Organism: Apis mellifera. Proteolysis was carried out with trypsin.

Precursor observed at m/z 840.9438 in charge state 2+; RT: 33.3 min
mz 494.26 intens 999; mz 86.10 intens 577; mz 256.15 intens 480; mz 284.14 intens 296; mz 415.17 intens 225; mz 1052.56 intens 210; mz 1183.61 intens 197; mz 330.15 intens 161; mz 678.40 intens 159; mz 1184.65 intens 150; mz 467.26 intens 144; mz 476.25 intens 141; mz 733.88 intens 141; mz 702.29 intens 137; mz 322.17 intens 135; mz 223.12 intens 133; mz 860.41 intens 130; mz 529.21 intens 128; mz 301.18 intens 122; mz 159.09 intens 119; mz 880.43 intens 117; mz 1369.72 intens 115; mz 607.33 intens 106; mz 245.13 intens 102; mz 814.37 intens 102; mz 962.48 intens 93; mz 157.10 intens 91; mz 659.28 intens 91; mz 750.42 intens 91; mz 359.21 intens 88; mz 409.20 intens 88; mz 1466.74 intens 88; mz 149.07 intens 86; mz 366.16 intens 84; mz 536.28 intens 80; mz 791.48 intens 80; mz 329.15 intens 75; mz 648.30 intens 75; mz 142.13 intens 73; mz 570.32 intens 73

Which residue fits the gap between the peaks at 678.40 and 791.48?
The match is leucine or isoleucine (L/I): gap 113.08, residue mass 113.08.

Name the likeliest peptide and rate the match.
ITPWMNFLALPSYK
Assignment confidence: secure, 99%

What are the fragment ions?
imm. L/I 86.10; imm. W 159.09; internal PW-CO 256.15; internal PW 284.14; y(4)-H2O 476.25; y(4) 494.26; y(5) 607.33; y(6) 678.40; y(12)++ 733.88; y(7) 791.48; y(9) 1052.56; y(10) 1183.61; y(11) 1369.72; y(12) 1466.74

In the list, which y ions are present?
y4, y5, y6, y7, y9, y10, y11 and y12.

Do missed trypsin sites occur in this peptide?
None.

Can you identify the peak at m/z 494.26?
At m/z 494.26: y(4), corresponding to the last 4 residues (PSYK), charge 1+.